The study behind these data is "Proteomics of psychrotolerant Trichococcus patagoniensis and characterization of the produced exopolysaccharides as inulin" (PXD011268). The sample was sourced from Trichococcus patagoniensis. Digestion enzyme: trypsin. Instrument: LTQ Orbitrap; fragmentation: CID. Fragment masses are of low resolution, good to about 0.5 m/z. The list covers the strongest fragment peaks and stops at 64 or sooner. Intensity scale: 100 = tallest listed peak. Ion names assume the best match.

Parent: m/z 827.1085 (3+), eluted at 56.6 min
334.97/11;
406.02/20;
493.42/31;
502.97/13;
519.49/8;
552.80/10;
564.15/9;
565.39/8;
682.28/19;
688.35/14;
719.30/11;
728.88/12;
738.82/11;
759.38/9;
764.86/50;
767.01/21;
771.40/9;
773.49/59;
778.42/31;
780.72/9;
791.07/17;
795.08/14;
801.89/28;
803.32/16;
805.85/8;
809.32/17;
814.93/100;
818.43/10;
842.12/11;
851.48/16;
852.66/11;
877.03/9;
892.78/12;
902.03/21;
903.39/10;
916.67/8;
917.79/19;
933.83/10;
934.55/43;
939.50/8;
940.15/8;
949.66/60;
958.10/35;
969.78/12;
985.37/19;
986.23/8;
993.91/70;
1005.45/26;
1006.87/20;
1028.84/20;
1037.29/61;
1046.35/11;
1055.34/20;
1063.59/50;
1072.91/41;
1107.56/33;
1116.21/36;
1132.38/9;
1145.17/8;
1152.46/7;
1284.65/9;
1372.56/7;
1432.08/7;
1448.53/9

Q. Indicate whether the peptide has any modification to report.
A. Modifications to report: none.

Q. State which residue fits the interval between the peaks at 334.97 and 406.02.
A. The peaks are 71.05 apart, matching alanine (A) with residue mass 71.04.

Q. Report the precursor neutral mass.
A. By the relation M = (m/z − 1.00728) × 3, M is 2478.304 Da.

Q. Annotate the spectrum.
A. 334.97 = y3, 406.02 = y4, 493.42 = y5, 564.15 = y6, 778.42 = y8, 934.55 = y10, 1005.45 = y11, 552.80 = y12 2+, 780.72 = y16 2+, 688.35 = b12 2+, 773.49 = b14 2+, 801.89 = b15 2+, 851.48 = b16 2+, 902.03 = b17 2+, 993.91 = b19 2+, 1037.29 = b20 2+, 1072.91 = b21 2+, 916.67 = y10-H2O, 728.88 = b13-H2O 2+, 949.66 = b18-H2O 2+, 1107.56 = b22-H2O 2+

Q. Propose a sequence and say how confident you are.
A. SNKNIYAQLIDDVAGVTLASASTK, probability 99%